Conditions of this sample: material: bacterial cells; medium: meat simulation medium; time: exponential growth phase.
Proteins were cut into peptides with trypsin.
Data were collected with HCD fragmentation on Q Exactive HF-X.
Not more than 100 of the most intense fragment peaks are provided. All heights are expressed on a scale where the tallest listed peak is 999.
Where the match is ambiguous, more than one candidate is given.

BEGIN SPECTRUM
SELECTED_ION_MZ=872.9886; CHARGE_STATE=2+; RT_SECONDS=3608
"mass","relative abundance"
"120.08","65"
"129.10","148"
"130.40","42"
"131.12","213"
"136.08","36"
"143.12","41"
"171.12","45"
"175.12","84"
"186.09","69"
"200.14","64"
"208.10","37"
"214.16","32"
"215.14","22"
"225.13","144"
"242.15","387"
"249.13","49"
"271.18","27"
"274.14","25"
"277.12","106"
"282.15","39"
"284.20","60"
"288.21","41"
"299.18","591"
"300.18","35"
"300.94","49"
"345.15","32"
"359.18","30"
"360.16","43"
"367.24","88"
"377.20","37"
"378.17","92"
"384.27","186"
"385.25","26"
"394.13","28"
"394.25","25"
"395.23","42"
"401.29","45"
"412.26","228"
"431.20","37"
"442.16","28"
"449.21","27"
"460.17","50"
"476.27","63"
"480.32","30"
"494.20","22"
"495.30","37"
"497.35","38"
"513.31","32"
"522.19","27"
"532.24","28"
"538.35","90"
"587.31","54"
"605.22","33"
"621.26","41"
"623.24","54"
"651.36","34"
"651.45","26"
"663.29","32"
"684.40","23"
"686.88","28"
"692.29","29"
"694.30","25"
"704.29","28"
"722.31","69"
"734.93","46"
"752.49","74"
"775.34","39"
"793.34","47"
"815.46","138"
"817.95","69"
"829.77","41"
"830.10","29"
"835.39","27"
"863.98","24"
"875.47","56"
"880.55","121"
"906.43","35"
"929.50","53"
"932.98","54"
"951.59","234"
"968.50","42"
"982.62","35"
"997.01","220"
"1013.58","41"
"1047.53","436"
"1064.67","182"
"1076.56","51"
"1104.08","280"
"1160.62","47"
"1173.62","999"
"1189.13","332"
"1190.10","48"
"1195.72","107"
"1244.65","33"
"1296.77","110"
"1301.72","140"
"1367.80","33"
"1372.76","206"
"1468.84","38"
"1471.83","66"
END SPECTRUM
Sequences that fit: {"FETATMLAQTIHLLR": "99%"}
PTMs: none | Elemental formula: C78H129N21O22S | Theoretical neutral mass: 1743.9342 Da | Error: +16.3 ppm | Backbone bonds with an ion: 12 of 14 | Protein: Alpha,alpha-phosphotrehalase (treC, A0A7Z8D0K5) | Protein positions: 340-354 | Organism: Carnobacterium divergens | Observed mass: 1743.963 Da | Stretches of unproven order: F1-E2, T10-I11
Fragment ions: y1 175.12; y2 288.21; y3 401.29; y4 538.35; y6 752.49; y7 880.55; y8 951.59; y9 1064.67; y10 1195.72; y11 1296.77; y12 1367.80; y12²⁺ 684.40; y13 1468.84; y13²⁺ 734.93; b2 277.12; b3 378.17; b4 449.21; y2-NH3 271.18; y3-NH3 384.27; b3-H2O 360.16; b4-H2O 431.20; b6-H2O 663.29; a2 249.13; p-H2O²⁺ 863.98; int TAT 274.14; F immonium 120.08
Looks chimeric with: IQGLITGADDYVAKPFNPLEVMAR [z=3] - b2 242.15; b3 299.18; b4 412.26; y4 476.27; y7 815.46; y8 929.50; y10 1173.62; y11 1301.72; y12 1372.76; y13 1471.83